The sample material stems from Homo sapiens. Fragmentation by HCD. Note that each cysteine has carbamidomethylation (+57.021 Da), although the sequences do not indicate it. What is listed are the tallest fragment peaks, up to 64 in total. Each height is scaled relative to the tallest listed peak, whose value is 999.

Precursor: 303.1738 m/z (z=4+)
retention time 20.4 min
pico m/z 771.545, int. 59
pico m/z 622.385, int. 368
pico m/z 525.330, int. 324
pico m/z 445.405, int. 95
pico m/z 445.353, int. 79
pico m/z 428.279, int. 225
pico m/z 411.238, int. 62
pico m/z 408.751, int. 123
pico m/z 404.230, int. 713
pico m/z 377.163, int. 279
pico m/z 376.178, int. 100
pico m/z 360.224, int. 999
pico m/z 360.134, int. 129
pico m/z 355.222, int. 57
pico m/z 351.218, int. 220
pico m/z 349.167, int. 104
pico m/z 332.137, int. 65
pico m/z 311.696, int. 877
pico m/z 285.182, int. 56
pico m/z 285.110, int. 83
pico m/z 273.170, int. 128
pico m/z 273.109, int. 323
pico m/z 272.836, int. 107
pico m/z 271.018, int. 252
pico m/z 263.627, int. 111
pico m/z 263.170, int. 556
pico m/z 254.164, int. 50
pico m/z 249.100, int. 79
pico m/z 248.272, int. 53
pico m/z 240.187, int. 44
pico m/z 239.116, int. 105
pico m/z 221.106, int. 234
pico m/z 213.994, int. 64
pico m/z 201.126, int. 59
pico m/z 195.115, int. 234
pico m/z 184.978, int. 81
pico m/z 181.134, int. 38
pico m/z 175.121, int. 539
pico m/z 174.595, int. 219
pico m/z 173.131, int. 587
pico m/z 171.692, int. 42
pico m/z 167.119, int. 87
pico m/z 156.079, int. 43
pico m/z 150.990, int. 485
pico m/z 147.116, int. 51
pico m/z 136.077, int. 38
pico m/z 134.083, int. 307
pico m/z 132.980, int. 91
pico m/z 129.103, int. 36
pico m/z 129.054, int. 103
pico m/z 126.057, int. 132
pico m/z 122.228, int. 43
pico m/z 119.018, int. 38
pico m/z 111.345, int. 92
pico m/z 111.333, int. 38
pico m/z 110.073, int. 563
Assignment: QQHPPPPPRR
Confidence in the match: 0.90
PTMs: none; Share of listed intensity explained: 52%; Bond coverage: 6 of 9; Neutral mass: 1208.666 Da; Order not fixed by the main ion series: Q1-H3, P8-R9
Peak labels: 175.121 y(1)+ | 428.279 y(3)+ | 525.330 y(4)+ | 263.170 y(4)++ | 622.385 y(5)+ | 311.696 y(5)++ | 360.224 y(6)++ | 408.751 y(7)++ | 272.836 y(7)+++ | 239.116 b(2)-H2O+ | 376.178 b(3)-H2O+ | 377.163 b(3)-NH3+ | 167.119 int PP-CO | 195.115 int PP | 254.164 int PR | 351.218 int PPR | 110.073 Imm-H